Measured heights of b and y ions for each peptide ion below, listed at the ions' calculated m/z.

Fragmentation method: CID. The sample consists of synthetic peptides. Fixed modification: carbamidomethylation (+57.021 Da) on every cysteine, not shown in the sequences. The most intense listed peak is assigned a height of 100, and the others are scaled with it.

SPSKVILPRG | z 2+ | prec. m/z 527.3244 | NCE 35
185.0921 7 b2
272.1241 6 b3
329.1932 19 y3
391.7660 32 y7(2+)
400.2191 23 b4
411.7578 2 b8(2+)
435.2820 37 y8(2+)
442.2773 34 y4
483.8084 24 y9(2+)
489.8084 12 b9(2+)
499.2875 37 b5
555.3613 100 y5
612.3715 19 b6
654.4297 97 y6
725.4556 21 b7
782.5247 18 y7
869.5567 13 y8

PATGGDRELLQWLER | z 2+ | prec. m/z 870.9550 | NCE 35
449.2249 3 b9(2+)
505.7669 3 b10(2+)
569.7962 6 b11(2+)
603.3250 9 y4
655.3158 85 b7
662.8359 9 b12(2+)
719.3779 3 b13(2+)
731.3835 6 y5
736.3862 3 y12(2+)
783.8992 3 b14(2+)
784.3584 24 b8
844.4676 15 y6
897.4424 9 b9
957.5516 24 y7
1010.5266 15 b10
1086.5942 100 y8
1138.5851 30 b11
1324.6644 9 b12
1437.7485 6 b13
1566.7911 24 b14

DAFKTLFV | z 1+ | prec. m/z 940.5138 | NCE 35
334.1397 5 b3
462.2347 10 b4
479.2864 1 y4
563.2824 18 b5
607.3813 9 y5
676.3665 63 b6
754.4498 11 y6
823.4349 100 b7
825.4869 9 y7

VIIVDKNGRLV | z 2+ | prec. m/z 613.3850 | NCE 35
213.1598 22 b2
279.6715 2 y5(2+)
326.2438 22 b3
334.7207 2 b6(2+)
343.7190 8 y6(2+)
387.2714 3 y3
391.7422 3 b7(2+)
401.2325 14 y7(2+)
420.2529 3 b8(2+)
425.3122 9 b4
444.2929 20 y4
450.7667 20 y8(2+)
498.3035 32 b9(2+)
507.3087 100 y9(2+)
540.3392 26 b5
554.8455 89 b10(2+)
558.3358 37 y5
563.8508 62 y10(2+)
668.4341 2 b6
686.4308 32 y6
782.4771 8 b7
801.4577 48 y7
900.5261 34 y8
1013.6102 20 y9

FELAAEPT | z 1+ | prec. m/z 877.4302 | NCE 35
346.1609 2 y3
390.2024 2 b3
461.2395 2 b4
532.2766 3 b5
601.3192 3 y6
661.3192 100 b6
730.3618 1 y7
758.3719 8 b7

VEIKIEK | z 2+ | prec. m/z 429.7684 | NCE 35
147.1128 6 y1
229.1183 43 b2
276.1554 2 y2
315.7129 8 y5(2+)
342.2024 3 b3
356.7156 1 b6(2+)
380.2342 10 y6(2+)
389.2395 9 y3
470.2973 2 b4
517.3344 16 y4
583.3813 4 b5
630.4185 100 y5
712.4240 16 b6
759.4611 13 y6

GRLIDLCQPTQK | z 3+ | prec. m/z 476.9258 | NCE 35
147.1128 5 y1
237.1396 23 y4(2+)
275.1714 4 y2
301.1689 7 y5(2+)
327.2139 6 b3
334.7081 28 b6(2+)
376.2191 5 y3
381.1842 23 y6(2+)
414.7234 100 b7(2+)
437.7262 16 y7(2+)
440.2980 9 b4
495.2397 5 y8(2+)
527.2791 3 b9(2+)
555.3250 17 b5
577.8030 7 b10(2+)
601.3304 66 y5
641.8323 44 b11(2+)
668.4090 24 b6
761.3610 16 y6
828.4396 9 b7
956.4982 9 b8

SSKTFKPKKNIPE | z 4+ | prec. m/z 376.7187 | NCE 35
148.0604 7 y1
175.0713 2 b2
227.1306 3 b6(3+)
245.1132 10 y2
340.1923 31 b6(2+)
344.8782 5 b9(3+)
358.1973 3 y3
364.7187 2 y6(2+)
367.5536 50 y9(3+)
382.8925 1 b10(3+)
401.2362 2 y10(3+)
404.2140 5 b4
413.2451 12 y7(2+)
420.5872 38 b11(3+)
443.9345 38 y11(3+)
452.7662 100 b8(2+)
472.9452 30 y12(3+)
477.2926 4 y8(2+)
550.8268 1 y9(2+)
551.2824 2 b5
573.8351 2 b10(2+)
601.3506 6 y10(2+)
630.3771 8 b11(2+)
678.9036 2 b12(2+)
679.3774 2 b6

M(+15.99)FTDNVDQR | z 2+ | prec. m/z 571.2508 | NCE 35
175.1190 7 y1
295.1111 93 b2
303.1775 80 y2
396.1588 17 b3
418.2045 57 y3
511.1857 17 b4
517.2729 23 y4
625.2286 3 b5
631.3158 23 y5
724.2971 20 b6
746.3428 53 y6
839.3240 27 b7
847.3904 100 y7
994.4589 7 y8

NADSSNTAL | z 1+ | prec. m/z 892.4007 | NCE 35
388.1463 2 b4
418.2296 2 y4
475.1783 5 b5
505.2617 7 y5
589.2213 11 b6
592.2937 6 y6
690.2689 49 b7
707.3206 11 y7
761.3060 100 b8
778.3577 4 y8